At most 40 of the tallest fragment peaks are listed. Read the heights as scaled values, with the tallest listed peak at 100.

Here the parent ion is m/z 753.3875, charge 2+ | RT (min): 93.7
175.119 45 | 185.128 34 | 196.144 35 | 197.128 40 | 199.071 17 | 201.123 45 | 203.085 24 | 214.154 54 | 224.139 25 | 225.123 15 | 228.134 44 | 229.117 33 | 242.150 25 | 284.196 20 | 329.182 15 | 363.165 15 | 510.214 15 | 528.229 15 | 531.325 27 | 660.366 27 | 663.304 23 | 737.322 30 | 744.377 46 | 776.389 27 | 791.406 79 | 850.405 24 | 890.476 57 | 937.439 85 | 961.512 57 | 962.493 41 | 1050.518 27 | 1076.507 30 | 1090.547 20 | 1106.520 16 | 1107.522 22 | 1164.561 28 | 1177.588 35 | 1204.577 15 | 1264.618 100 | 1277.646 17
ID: QLSSEAVMEATLAR, 99%
Elemental formula: C62H108N18O23S; Calculated mass: 1504.7555 Da; Protein match: Amidase family protein (SPO2583, Q5LQB0); Organism: Ruegeria pomeroyi; Observed mass: 1504.760 Da
Matched peaks: 175.119 (y1), 185.128 (int LA), 201.123 (int LS), 214.154 (a2), 224.139 (b2-H2O), 225.123 (b2-NH3), 242.150 (b2), 329.182 (b3), 528.229 (b5-NH3), 531.325 (y5), 660.366 (y6), 744.377 (prec-H2O++), 791.406 (y7), 890.476 (y8), 961.512 (y9), 1090.547 (y10), 1177.588 (y11), 1264.618 (y12)

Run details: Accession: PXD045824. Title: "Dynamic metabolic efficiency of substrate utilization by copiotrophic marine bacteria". The study covers Alteromonas macleodii and Ruegeria pomeroyi DSS-3. Sample conditions: strain: DSS-3; material: cells; medium: acetate. Proteins were proteolysed with trypsin. MS used: Orbitrap Fusion.